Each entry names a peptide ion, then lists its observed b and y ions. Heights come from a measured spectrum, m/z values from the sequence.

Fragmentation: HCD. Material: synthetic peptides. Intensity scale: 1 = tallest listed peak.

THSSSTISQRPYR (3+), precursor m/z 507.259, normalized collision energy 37
175.119 <0.09> [y1],
239.114 <0.30> [b2],
326.146 <0.02> [b3],
435.235 <0.11> [y3],
460.259 <0.01> [y7++],
510.783 <0.03> [y8++],
554.299 <0.06> [y9++],
597.815 <0.25> [y10++],
641.331 <1.00> [y11++],
709.860 <0.01> [y12++],
806.427 <0.02> [y6]

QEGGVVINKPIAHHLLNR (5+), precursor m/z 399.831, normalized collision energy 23
175.119 <0.03> [y1],
258.108 <0.06> [b2],
289.162 <0.01> [y2],
326.698 <0.15> [y5++],
357.545 <0.04> [y9+++],
372.151 <0.22> [b4],
395.228 <0.06> [y6++],
402.246 <0.09> [y3],
430.746 <0.08> [y7++],
438.258 <0.45> [y11+++],
471.220 <0.39> [b5],
475.953 <1.00> [y12+++],
487.288 <0.05> [y8++],
508.976 <0.41> [y13+++],
515.330 <0.11> [y4],
535.815 <0.87> [y9++],
570.288 <0.06> [b6],
580.013 <0.01> [y16+++],
599.862 <0.19> [y10++],
652.389 <0.09> [y5],
656.883 <0.22> [y11++],
789.448 <0.02> [y6],
860.485 <0.04> [y7],
1070.622 <0.03> [y9]

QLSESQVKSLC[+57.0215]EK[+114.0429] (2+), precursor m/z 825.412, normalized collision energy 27
242.150 <0.38> [b2],
261.156 <0.90> [y1],
390.198 <0.25> [y2],
458.225 <0.20> [b4],
550.229 <0.60> [y3],
596.803 <0.13> [y9++],
704.840 <0.32> [y11++],
750.345 <0.51> [y5],
772.384 <0.16> [b7],
878.440 <0.76> [y6],
977.508 <0.44> [y7],
1100.595 <0.12> [b10],
1105.567 <0.19> [y8],
1192.599 <0.52> [y9],
1260.625 <0.11> [b11],
1321.642 <0.23> [y10],
1389.668 <0.26> [b12],
1408.674 <1.00> [y11]

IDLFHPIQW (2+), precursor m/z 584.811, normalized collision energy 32
205.097 <1.00> [y1],
229.118 <0.75> [b2],
333.156 <0.28> [y2],
342.202 <0.19> [b3],
543.293 <0.62> [y4],
626.330 <0.88> [b5],
723.382 <0.36> [b6],
836.466 <0.58> [b7],
940.504 <0.40> [y7],
964.525 <0.50> [b8],
1055.531 <0.46> [y8]

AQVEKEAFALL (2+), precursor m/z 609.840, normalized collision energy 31
132.102 <0.26> [y1],
200.103 <0.75> [b2],
245.186 <0.59> [y2],
299.171 <0.17> [b3],
316.223 <0.03> [y3],
378.698 <0.05> [b7++],
428.214 <0.10> [b4],
452.232 <0.16> [b8++],
463.292 <0.01> [y4],
487.751 <0.14> [b9++],
544.293 <0.01> [b10++],
556.309 <0.04> [b5],
685.352 <0.08> [b6],
756.389 <0.22> [b7],
791.466 <0.05> [y7],
903.457 <0.29> [b8],
920.509 <0.11> [y8],
974.494 <1.00> [b9],
1019.577 <0.23> [y9],
1087.578 <0.13> [b10]